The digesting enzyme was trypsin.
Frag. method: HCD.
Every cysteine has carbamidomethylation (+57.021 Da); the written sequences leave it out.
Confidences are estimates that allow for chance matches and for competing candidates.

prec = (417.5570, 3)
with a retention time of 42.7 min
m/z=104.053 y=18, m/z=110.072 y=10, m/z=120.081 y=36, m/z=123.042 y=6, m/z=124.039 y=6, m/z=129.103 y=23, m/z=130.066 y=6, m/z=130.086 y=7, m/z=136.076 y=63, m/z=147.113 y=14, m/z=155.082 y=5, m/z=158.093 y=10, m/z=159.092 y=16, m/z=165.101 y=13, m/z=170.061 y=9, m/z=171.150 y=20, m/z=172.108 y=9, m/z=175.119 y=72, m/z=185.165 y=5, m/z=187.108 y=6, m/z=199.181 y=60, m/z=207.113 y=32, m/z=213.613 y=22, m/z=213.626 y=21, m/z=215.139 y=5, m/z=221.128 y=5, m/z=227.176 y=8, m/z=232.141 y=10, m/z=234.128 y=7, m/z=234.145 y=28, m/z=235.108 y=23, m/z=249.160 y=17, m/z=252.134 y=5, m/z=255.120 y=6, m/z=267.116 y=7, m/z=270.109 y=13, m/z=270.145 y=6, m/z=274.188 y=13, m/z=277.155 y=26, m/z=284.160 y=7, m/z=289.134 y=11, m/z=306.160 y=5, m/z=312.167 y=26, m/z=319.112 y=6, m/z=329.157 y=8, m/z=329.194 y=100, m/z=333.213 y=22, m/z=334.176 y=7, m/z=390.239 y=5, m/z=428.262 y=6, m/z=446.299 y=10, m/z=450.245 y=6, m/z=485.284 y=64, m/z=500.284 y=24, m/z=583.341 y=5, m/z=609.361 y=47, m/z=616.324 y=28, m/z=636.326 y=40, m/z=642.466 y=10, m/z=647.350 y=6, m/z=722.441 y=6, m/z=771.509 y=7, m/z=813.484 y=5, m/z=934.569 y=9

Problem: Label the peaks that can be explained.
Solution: 104.05 immonium M | 136.08 immonium Y | 155.08 internal-PG | 158.09 y1-NH3 | 165.10 y3 2+ | 175.12 y1 | 187.11 internal-VS | 207.11 a2 | 215.14 internal-TL | 232.14 y2 | 235.11 b2 | 312.17 y3-NH3 | 329.19 y3 | 334.18 b3 | 428.26 y4 | 450.25 y9-H2O 2+ | 485.28 y5 | 616.32 y6

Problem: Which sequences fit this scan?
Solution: AYVSTLMGVPGR
Chance of being right: 0.99

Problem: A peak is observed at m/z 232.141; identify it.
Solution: The peak at m/z 232.141 is y2: the last 2 residues (GR), charge 1+.